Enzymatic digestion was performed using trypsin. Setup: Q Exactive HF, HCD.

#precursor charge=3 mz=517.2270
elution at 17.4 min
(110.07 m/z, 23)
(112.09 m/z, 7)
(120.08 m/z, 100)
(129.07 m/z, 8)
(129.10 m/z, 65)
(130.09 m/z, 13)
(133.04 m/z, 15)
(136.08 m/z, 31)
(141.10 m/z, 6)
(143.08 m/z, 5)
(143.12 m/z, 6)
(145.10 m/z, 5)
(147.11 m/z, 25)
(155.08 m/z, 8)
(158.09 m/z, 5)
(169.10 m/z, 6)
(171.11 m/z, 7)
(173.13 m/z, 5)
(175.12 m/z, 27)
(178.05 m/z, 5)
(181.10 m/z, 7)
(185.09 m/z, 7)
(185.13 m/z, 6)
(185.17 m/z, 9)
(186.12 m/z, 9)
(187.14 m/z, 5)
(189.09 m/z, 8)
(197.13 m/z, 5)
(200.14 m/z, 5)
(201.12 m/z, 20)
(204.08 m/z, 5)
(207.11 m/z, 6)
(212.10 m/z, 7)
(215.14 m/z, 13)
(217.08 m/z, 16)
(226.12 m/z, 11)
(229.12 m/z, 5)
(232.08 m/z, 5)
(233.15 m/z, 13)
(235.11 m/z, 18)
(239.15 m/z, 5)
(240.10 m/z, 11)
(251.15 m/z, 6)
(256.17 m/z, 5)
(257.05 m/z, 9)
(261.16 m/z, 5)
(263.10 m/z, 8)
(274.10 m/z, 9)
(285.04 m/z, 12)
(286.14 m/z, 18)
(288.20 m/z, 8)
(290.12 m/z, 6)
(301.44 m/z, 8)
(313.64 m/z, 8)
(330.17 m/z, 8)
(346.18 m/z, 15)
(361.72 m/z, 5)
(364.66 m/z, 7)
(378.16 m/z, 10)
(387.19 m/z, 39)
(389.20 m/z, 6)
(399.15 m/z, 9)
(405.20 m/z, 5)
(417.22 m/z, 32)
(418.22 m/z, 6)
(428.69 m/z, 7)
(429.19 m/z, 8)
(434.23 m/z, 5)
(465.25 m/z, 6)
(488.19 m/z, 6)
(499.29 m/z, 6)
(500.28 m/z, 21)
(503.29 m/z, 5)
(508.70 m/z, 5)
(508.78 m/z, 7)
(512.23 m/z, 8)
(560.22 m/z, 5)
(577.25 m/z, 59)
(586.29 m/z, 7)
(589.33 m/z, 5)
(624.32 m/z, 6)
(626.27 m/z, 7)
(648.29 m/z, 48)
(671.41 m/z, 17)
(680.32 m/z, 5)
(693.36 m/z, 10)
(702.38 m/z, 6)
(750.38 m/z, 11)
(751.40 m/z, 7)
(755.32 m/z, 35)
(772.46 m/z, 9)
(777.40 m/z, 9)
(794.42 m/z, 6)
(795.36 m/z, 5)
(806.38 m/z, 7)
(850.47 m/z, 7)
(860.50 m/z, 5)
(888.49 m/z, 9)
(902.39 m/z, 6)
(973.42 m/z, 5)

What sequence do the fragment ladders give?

For precursor m/z 517.2270 and charge 3+: neutral mass 1548.659 Da.

The y-ion series, read from the C-terminus, with a start of 19.018 (water plus a proton):
y1 175.12: +156.10 = R
y3 346.18: +171.06 = a mass that would fit G + N
y4 417.22: +71.04 = A
y5 577.25: +160.03 = C(+57.02)
y6 648.29: +71.04 = A
y7 795.36: +147.07 = F
The last y ion falls 754.31 short of MH+, which corresponds to an unassigned stretch

b series | from N-terminus | start H+ (1.007):
b(n) 399.15: +398.14 = an unassigned stretch
b(n) 512.23: +113.08 = L/I
b(n) 626.27: +114.04 = N
b(n) 755.32: +129.05 = E
b(n) 902.39: +147.07 = F
b(n) 973.42: +71.03 = A

Sequence with mass gaps: {398.14}LNEFAC(+57.02)A{171.06}R. Each L may be isoleucine.

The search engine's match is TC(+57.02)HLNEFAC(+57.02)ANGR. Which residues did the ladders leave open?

- TC(+57.02)H: calculated 398.137, observed 398.14
- NG: calculated 171.064, observed 171.06
Calculated mass 1548.656 Da; observed 1548.659 Da.

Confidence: 99%
Annotated peaks: 175.12 is y1, 346.18 is y3, 417.22 is y4, 577.25 is y5, 648.29 is y6, 795.36 is y7, 399.15 is b3, 512.23 is b4, 626.27 is b5, 313.64 is b5^2+, 755.32 is b6, 378.16 is b6^2+, 902.39 is b7, 973.42 is b8, 158.09 is y1-NH3, 560.22 is y5-NH3, 110.07 is H immonium, 112.09 is R-NH3 immonium, 120.08 is F immonium, 133.04 is C(cam) immonium